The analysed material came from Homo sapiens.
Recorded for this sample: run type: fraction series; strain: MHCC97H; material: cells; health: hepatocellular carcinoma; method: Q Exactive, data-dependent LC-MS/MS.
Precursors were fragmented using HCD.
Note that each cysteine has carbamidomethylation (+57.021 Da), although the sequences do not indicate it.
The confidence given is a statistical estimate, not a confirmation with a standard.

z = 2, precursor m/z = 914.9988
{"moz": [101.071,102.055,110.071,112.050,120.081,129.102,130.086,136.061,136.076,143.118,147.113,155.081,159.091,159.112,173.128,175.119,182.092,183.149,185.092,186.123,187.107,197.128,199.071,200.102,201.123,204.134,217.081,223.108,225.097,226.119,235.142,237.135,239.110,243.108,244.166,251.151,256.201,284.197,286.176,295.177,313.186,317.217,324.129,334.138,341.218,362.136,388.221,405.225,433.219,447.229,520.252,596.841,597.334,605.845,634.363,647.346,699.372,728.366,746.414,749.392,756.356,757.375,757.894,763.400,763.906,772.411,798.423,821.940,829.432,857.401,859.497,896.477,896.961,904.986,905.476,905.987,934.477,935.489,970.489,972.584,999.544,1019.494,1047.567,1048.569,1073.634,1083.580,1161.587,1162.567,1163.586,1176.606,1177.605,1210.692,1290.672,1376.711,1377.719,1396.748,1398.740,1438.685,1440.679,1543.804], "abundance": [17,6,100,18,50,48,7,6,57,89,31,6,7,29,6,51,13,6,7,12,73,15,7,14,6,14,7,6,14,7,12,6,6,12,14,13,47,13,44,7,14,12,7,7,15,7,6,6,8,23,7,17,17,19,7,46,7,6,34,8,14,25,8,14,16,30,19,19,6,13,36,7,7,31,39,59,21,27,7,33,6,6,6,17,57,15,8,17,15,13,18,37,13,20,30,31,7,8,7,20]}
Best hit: SVVFGEHTLLVTVSGQR
Est. probability: 0.99
Calculated mass: 1827.9843 Da; Share of listed intensity explained: 49%; Protein's organism: Homo sapiens; Neutral mass: 1827.983 Da; Residues whose order the peaks leave open: S1-V2, G5-E6, T12-V13, S14-G15
Labelled peaks: 101.071 immonium Q | 102.055 immonium E | 110.071 immonium H | 120.081 immonium F | 159.112 a2 | 173.128 internal-VT-CO | 175.119 y1 | 187.107 b2 | 201.123 internal-VT | 286.176 b3 | 324.129 internal-GEH | 334.138 internal-FGE | 447.229 y4 | 596.841 y11-H2O 2+ | 597.334 y11-NH3 2+ | 605.845 y11 2+ | 647.346 y6 | 728.366 a7 | 746.414 y7 | 756.356 b7 | 763.400 y14-H2O 2+ | 763.906 b15 2+ | 772.411 y14 2+ | 821.940 y15 2+ | 857.401 b8 | 859.497 y8 | 905.987 prec-H2O 2+ | 970.489 b9 | 972.584 y9 | 1073.634 y10 | 1083.580 b10 | 1210.692 y11 | 1396.748 y13 | 1543.804 y14